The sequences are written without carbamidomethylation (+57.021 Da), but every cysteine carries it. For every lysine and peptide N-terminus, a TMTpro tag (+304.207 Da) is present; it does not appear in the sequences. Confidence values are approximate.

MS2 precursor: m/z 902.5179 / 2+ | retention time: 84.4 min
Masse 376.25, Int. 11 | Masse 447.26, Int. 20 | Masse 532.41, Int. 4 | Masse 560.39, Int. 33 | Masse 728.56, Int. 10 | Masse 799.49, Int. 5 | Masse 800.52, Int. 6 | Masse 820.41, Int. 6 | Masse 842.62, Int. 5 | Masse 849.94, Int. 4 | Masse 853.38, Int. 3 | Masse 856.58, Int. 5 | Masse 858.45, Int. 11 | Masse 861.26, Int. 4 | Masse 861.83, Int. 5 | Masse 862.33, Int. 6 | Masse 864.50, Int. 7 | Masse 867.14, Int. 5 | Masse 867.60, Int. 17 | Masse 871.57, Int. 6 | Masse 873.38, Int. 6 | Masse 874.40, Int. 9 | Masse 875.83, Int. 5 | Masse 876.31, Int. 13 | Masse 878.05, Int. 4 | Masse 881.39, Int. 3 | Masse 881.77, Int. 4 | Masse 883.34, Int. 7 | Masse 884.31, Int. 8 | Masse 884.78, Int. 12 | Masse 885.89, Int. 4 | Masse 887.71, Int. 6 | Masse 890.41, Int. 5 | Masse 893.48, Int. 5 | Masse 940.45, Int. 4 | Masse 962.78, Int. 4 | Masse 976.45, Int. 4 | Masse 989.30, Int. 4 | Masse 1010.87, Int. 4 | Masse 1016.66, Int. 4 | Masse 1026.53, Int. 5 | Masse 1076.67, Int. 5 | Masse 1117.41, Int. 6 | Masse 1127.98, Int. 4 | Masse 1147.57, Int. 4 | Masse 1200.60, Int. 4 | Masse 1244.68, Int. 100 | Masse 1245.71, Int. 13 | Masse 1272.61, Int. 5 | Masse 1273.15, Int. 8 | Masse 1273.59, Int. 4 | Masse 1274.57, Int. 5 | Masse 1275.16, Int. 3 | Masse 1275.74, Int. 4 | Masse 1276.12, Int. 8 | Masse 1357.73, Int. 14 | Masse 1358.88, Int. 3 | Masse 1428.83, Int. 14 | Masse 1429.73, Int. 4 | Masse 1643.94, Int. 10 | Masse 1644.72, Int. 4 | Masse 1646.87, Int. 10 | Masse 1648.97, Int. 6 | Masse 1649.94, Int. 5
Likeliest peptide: AALPAPDFTAVVTAR - 99%
Mods: only the fixed ones
Precursor mass error: -0.2 ppm
Intensity explained: 47%
Source protein: Siderophore biosynthesis non-ribosomal peptide synthetase modules, Bacillibactin synthetase component F (KY5_0911, A0A291Q2I1)
Position in protein: 2037-2051
Residues whose order the peaks leave open: P6-D7, F8-R15
Interpreted peaks: {"b1": 376.25, "b2": 447.26, "a3": 532.41, "b3": 560.39, "b5": 728.56, "y8": 864.50, "precursor-H2O²⁺": 893.48, "b7": 940.45, "y10": 1076.67, "y11": 1147.57, "y12": 1244.68, "y12 M+1": 1245.71, "y13": 1357.73, "y14": 1428.83, "y14 M+1": 1429.73}

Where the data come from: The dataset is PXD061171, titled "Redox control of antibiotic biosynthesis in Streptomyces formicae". Origin (species): Streptomyces formicae. Recorded for this sample: material: whole-cell biomass; medium: SFM agar; time: 5 days growth. Protease for the digest: trypsin. Recorded with CID fragmentation (instrument: Orbitrap Eclipse). Expect fragment mass errors of up to 0.5 m/z.